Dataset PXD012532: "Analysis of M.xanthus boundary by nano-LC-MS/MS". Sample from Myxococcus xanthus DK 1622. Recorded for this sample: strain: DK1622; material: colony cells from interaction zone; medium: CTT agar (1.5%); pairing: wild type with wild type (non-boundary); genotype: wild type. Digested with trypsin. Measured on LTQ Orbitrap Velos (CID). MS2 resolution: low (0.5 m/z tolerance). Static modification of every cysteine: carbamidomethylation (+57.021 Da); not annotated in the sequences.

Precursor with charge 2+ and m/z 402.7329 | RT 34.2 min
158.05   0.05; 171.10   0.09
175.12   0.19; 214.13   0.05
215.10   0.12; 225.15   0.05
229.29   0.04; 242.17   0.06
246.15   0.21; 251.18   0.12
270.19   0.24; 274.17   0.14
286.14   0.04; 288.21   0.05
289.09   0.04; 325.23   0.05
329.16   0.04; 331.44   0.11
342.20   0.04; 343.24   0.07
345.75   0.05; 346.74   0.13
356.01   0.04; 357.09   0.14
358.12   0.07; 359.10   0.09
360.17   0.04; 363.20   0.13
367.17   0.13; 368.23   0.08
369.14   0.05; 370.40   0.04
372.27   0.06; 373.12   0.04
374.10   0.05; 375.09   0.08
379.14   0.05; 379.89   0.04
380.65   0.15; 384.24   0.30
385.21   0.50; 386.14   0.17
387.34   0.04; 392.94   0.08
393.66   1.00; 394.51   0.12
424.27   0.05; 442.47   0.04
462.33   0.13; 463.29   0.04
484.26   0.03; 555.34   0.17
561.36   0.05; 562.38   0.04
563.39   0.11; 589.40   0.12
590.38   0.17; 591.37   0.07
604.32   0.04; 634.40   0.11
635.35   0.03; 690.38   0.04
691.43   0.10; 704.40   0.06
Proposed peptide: LGATVTSR
Conf.: 0.99
Elemental formula: C33H61N11O12
Theoretical neutral mass: 803.4501 Da
Intensity explained: 32%
Species: Myxococcus xanthus
Precursor neutral mass: 803.451 Da
Stretches of unproven order: T6-S7
Ions assigned: prec-H2O++ = 393.66, y1 = 175.12, y4 = 462.33, y3 = 363.20, y5 = 563.39, y6 = 634.40, y7 = 691.43, b2 = 171.10, b4 = 343.24, b3 = 242.17, a3 = 214.13, b4-H2O = 325.23, b5-H2O = 424.27, y4 13C = 463.29, y6 13C = 635.35